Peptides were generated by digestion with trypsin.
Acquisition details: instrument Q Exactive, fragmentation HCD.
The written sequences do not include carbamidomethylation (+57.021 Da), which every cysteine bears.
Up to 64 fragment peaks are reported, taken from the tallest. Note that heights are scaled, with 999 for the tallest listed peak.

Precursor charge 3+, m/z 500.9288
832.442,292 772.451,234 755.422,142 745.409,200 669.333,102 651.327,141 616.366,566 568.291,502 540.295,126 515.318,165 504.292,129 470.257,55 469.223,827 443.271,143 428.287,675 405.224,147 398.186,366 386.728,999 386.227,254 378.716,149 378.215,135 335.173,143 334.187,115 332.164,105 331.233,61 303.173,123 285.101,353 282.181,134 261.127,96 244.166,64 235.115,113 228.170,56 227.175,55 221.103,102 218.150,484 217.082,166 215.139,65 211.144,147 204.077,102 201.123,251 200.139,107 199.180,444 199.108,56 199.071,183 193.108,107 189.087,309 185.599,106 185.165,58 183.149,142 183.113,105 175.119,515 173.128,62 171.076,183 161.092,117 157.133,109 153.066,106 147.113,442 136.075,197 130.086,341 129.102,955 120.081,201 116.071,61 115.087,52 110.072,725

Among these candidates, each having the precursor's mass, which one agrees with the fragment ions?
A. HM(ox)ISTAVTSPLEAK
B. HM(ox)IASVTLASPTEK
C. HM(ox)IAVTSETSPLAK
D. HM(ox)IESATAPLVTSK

C - HM(ox)IAVTSETSPLAK.

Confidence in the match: almost certain, 99%
Annotated peaks:
- y1-H2O, 129.102
- b4, 469.223
- immonium H, 110.072
- y4, 428.287
- y6, 616.366
- b5, 568.291
- y2, 218.150
- y1, 147.113
- b3, 398.186
- b2, 285.101
- y1-NH3, 130.086
- internal TS, 189.087
- y8, 832.442
- y2-NH3, 201.123
- y7, 745.409
- internal TS-H2O, 171.076
- internal SE-H2O, 199.071
- internal SE, 217.082
- y5, 515.318
- internal PL, 211.144
- b4-CH4SO, 405.224
- b6++, 335.173
- internal PL-CO, 183.149
- b6-H2O, 651.327
- internal PLA, 282.181
- b5-CH4SO, 504.292
- a5, 540.295
- internal TS-CO, 161.092
- b3-CH4SO, 334.187
- b4++, 235.115
- y2-H2O, 200.139
- internal M(ox)IA, 332.164
- b2-CH4SO, 221.103
- b6, 669.333
- internal M(ox)I, 261.127
- y3, 331.233